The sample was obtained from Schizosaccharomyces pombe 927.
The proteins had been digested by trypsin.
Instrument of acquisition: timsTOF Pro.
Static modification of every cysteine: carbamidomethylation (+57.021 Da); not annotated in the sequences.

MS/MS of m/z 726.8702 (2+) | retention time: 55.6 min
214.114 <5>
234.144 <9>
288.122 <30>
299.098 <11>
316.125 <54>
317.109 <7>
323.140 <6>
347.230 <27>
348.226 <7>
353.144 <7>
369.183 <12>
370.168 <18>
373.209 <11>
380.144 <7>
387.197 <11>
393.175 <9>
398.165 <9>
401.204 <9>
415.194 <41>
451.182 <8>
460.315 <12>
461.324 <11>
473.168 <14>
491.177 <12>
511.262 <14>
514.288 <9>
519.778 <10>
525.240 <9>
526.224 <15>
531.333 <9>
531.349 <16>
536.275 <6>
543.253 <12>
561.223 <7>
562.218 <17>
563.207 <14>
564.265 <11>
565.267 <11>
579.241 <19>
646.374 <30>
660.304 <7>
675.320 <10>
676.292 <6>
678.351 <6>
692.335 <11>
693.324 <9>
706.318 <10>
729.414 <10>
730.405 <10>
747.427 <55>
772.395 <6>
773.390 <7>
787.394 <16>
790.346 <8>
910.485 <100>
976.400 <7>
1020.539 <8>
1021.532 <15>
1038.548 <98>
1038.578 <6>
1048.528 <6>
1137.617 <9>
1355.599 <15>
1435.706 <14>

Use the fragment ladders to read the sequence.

The precursor appears at m/z 726.8702 with charge 2+; its neutral mass is 1451.726 Da.

Reading the y ions from the C-terminus, with water plus a proton (19.018) as the start:
y2 234.144: +215.126 = a gap (could be K + S, in either order)
y3 347.230: +113.086 = L/I
y4 460.315: +113.085 = L/I
y5 531.349: +71.034 = A
y6 646.374: +115.025 = D
y7 747.427: +101.053 = T
y8 910.485: +163.058 = Y
y9 1038.548: +128.063 = Q
y10 1137.617: +99.069 = V
Last y ion to whole peptide (MH+): 315.12 = a gap (could be E + W, in either order)

b series | from N-terminus | start H+ (1.007):
b ion 316.125: +315.118 = a gap (could be E + W, in either order)
b ion 415.194: +99.069 = V
b ion 543.253: +128.059 = Q
b ion 706.318: +163.065 = Y

Result: [315.118]VQYTDALL[215.126], incomplete where a mass is shown. Mass does not tell L from I, so L stands for either.

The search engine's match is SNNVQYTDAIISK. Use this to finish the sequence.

The gap of 315.118 is SNN, calculated 315.118.
The gap of 215.126 is SK, calculated 215.127.
Peptide mass: 1451.726 Da (calculated).

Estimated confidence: very high, 99%
Peak labels: 234.14 = y2 +SK | 347.23 = y3 +I | 460.32 = y4 +I | 531.35 = y5 +A | 646.37 = y6 +D | 747.43 = y7 +T | 910.49 = y8 +Y | 1038.55 = y9 +Q | 519.78 = y9^2 | 1137.62 = y10 +V | 316.13 = b3 +SNN | 415.19 = b4 +V | 543.25 = b5 +Q | 706.32 = b6 +Y | 729.41 = y7-H2O | 730.41 = y7-NH3 | 1020.54 = y9-H2O | 1021.53 = y9-NH3 | 511.26 = y9-NH3^2 | 299.10 = b3-NH3 | 398.17 = b4-NH3 | 525.24 = b5-H2O | 526.22 = b5-NH3 | 790.35 = b7-NH3 | 976.40 = b9-NH3 | 387.20 = a4 | 380.14 = YTD internal | 393.18 = QYT internal | 401.20 = TDAI internal | 451.18 = YTDA internal